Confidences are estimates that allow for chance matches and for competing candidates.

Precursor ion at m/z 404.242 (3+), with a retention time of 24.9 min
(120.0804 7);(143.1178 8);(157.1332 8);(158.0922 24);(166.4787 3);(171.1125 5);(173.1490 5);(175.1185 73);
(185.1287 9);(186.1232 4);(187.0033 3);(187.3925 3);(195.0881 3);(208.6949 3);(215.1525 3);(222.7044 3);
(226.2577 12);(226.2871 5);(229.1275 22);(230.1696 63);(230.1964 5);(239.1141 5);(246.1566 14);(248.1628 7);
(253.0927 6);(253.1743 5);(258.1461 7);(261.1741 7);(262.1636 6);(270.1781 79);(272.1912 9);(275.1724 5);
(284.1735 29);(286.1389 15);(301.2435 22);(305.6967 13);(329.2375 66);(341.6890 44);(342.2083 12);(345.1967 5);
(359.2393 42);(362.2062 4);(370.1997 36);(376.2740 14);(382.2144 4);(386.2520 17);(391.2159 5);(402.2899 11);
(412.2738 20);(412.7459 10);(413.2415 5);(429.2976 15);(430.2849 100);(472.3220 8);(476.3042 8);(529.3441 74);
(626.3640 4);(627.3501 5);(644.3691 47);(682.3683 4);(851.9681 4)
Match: [TMT6plex]-VTHDGILAR (confidence 0.99)
Formula: C50[13C]4H92N15[15N]O15
Calculated monoisotopic mass: 1209.7033 Da
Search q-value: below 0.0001
Assignments: 430.2849 b2; 529.3441 y5; 175.1185 y1; 329.2375 b1; 230.1696 whole tag; 644.3691 y6; 341.6890 b4^2; 359.2393 y3; 370.1997 b5^2; 284.1735 b3^2; 158.0922 y1-NH3; 301.2435 a1; 229.1275 y2-NH3; 412.2738 b2-H2O; 286.1389 internal DGI; 246.1566 y2; 402.2899 a2; 185.1287 internal LA; 157.1332 internal LA-CO; 143.1178 internal GI-CO; 472.3220 y4; 253.0927 internal HD; 627.3501 y6-NH3; 171.1125 internal GI; 391.2159 y7^2; 239.1141 internal TH; 275.1724 b3-H2O^2; 382.2144 y7-H2O^2; 626.3640 y6-H2O; 682.3683 b4

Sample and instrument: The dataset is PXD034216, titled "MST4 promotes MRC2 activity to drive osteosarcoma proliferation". The sample comes from Homo sapiens. Sample conditions: strain: SaOS-2; material: osteosarcoma cells; tmt mix: MST4 overexpression and empty vector control, three replicates each. enzyme=trypsin. Spectra from Orbitrap Fusion, fragmentation method HCD.